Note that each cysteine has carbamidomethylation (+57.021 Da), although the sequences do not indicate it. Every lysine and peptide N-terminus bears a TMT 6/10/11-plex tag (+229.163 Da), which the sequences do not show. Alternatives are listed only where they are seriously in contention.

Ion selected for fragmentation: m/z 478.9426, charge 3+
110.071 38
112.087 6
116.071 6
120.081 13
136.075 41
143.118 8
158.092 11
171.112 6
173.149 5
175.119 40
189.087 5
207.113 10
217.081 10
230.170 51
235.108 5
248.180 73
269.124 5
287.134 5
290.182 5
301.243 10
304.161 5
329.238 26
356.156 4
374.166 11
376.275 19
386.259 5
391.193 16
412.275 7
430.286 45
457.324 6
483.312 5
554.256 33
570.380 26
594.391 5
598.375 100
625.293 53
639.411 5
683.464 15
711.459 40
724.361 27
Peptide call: VTPAIVAYSER (prob. 99%)
Error: -1.5 ppm | Share of listed intensity explained: 76% | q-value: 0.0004 | From protein: Heat shock 70 kDa protein 14 (Hspa14, Q99M31) | Position in protein: 34-44 | Protein's organism: Mus musculus | Precursor neutral mass: 1433.806 Da | Residues the ladder does not order: P3-A4
Peaks accounted for: [(112.087, "immonium R-NH3"), (136.075, "immonium Y"), (143.118, "internal VA-CO"), (158.092, "y1-NH3"), (171.112, "internal VA"), (175.119, "y1"), (189.087, "internal SE-CO"), (207.113, "internal AY-CO"), (217.081, "internal SE"), (230.170, "whole tag"), (235.108, "internal AY"), (287.134, "y2-NH3"), (301.243, "a1"), (304.161, "y2"), (329.238, "b1"), (374.166, "y3-NH3"), (391.193, "y3"), (412.275, "b2-H2O"), (430.286, "b2"), (554.256, "y4"), (570.380, "a4"), (598.375, "b4"), (625.293, "y5"), (683.464, "a5"), (711.459, "b5"), (724.361, "y6")]

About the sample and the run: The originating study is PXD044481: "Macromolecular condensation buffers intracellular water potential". The biological material was derived from Mus musculus. Conditions of this sample: material: primary lung fibroblasts; tmt channels: control, hypoosmotic, hyperosmotic, low temperature, high temperature (duplicates) mixed in one run. Proteins were cut into peptides with trypsin. MS2 spectra: HCD, acquired on Q Exactive.